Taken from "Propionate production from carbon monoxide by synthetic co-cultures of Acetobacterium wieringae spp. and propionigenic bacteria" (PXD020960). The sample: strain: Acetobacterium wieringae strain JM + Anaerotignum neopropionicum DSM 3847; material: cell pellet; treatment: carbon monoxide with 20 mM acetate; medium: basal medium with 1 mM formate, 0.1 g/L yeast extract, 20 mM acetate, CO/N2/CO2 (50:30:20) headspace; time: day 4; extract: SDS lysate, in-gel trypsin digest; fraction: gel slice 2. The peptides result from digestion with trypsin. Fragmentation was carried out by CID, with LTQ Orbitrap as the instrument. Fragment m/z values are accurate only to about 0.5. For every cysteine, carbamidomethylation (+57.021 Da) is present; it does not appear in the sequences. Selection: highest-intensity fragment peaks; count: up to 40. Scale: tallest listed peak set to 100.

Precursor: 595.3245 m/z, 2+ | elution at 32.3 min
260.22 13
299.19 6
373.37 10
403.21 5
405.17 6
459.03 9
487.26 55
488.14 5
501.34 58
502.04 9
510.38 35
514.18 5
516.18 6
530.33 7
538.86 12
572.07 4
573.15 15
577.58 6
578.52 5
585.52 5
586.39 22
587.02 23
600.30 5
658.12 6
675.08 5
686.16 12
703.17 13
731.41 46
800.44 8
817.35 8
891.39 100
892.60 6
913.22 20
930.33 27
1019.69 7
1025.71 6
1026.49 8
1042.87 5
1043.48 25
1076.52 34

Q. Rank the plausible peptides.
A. IGQCMINILK - 0.99

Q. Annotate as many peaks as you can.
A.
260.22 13 y2
299.19 6 b3
373.37 10 y3
403.21 5 n/a
405.17 6 n/a
459.03 9 b4
487.26 55 y4
488.14 5 y4+i
501.34 58 n/a
502.04 9 n/a
510.38 35 y8^2
514.18 5 n/a
516.18 6 n/a
530.33 7 n/a
538.86 12 y9^2
572.07 4 b5-18
573.15 15 b5-17
577.58 6 n/a
578.52 5 n/a
585.52 5 n/a
586.39 22 precursor-18^2
587.02 23 n/a
600.30 5 y5
658.12 6 n/a
675.08 5 n/a
686.16 12 b6-17
703.17 13 b6
731.41 46 y6
800.44 8 b7-17
817.35 8 b7
891.39 100 y7
892.60 6 n/a
913.22 20 b8-17
930.33 27 b8
1019.69 7 y8
1025.71 6 n/a
1026.49 8 b9-17
1042.87 5 n/a
1043.48 25 b9
1076.52 34 y9

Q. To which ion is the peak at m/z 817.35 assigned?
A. That's b7 at m/z 817.35, in other words the first 7 residues (IGQCMIN), charge 1+.

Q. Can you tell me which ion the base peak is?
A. The identity of the m/z 891.39 peak is y7: the last 7 residues (CMINILK), charge 1+.